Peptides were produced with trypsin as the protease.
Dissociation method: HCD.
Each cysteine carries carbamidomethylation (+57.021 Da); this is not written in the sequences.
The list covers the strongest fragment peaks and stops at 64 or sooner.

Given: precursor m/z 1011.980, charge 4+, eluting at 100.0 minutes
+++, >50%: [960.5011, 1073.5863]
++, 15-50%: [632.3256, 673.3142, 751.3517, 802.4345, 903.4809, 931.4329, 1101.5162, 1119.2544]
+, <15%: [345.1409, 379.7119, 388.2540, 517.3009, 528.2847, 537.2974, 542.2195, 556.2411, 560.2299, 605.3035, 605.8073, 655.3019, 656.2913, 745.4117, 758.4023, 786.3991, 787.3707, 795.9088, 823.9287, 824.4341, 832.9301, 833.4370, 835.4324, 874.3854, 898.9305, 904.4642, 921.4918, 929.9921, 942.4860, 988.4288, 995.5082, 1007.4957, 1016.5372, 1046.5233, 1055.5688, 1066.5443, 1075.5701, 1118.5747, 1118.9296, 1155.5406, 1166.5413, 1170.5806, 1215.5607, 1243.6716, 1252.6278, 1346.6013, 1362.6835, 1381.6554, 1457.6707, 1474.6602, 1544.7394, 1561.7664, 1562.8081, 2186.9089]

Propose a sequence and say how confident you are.
TNESQISNNINMQSYSVEM(ox)PTVSSSGGIIGTGIDELQK
Reliability: strong
Could also be: TNESQISNNINM(ox)QSYSVEMPTVSSSGGIIGTGIDELQK (very weak)
The fragments leave the site open.

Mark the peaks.
345.1409 is b3 | 388.2540 is y3 | 517.3009 is y4 | 528.2847 is y10-18^2 | 537.2974 is y10^2 | 542.2195 is b5-18 | 560.2299 is b5 | 632.3256 is y5 | 655.3019 is b6-18 | 656.2913 is b6-17 | 673.3142 is b6 | 745.4117 is y6 | 802.4345 is y7 | 874.3854 is b8 | 903.4809 is y8 | 921.4918 is y19-17^2 | 929.9921 is y19^2 | 942.4860 is y9-18 | 960.5011 is y9 | 988.4288 is b9 | 1055.5688 is y10-18 | 1073.5863 is y10 | 1101.5162 is b10 | 1215.5607 is b11 | 1243.6716 is y12 | 1346.6013 is b12 | 1474.6602 is b13 | 2186.9089 is b19

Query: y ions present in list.
y3, y4, y5, y6, y7, y8, y9, y10, y12 and y19.

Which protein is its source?
Zinc finger protein 281 (ZNF281, Q9Y2X9), residues 423 to 460.

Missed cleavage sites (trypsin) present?
There are none.